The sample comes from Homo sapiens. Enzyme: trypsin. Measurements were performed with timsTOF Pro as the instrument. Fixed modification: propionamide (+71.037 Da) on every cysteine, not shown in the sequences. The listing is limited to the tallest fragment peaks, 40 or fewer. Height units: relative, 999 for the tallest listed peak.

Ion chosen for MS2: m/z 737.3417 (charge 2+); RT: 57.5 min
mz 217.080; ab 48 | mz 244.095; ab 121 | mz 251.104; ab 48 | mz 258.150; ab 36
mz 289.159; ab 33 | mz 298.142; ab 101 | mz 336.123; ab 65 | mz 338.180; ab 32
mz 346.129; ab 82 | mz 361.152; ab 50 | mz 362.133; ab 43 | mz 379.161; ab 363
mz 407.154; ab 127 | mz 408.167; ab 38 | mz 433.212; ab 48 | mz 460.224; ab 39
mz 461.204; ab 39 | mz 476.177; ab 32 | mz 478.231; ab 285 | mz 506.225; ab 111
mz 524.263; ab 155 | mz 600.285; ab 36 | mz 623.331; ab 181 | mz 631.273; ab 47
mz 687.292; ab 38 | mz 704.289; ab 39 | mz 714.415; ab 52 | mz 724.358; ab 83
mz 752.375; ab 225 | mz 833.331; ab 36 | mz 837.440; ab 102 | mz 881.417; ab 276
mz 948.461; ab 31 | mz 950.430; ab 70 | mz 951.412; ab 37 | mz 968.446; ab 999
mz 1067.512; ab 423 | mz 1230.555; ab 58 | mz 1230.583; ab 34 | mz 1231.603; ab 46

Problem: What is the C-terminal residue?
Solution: Arginine, R.

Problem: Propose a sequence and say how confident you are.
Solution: AGDYVSEEVWYR
Confidence in the match: near certain, 99%
Not ruled out: none close

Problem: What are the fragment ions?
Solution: 217.080 internal SE | 244.095 b(3) | 338.180 y(2) | 379.161 a(4) | 407.154 b(4) | 478.231 a(5) | 506.225 b(5) | 524.263 y(3) | 623.331 y(4) | 704.289 b(7)-H2O | 752.375 y(5) | 833.331 b(8)-H2O | 881.417 y(6) | 950.430 y(7)-H2O | 951.412 y(7)-NH3 | 968.446 y(7) | 1067.512 y(8) | 1230.583 y(9)

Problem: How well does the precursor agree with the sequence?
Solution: The m/z calculates to 737.3359, so the error is +7.9 ppm.

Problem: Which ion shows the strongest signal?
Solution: The peak at m/z 968.446 is assigned to y(7), which represents the last 7 residues (SEEVWYR), charge 1+.

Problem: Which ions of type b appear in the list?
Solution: b3, b4 and b5.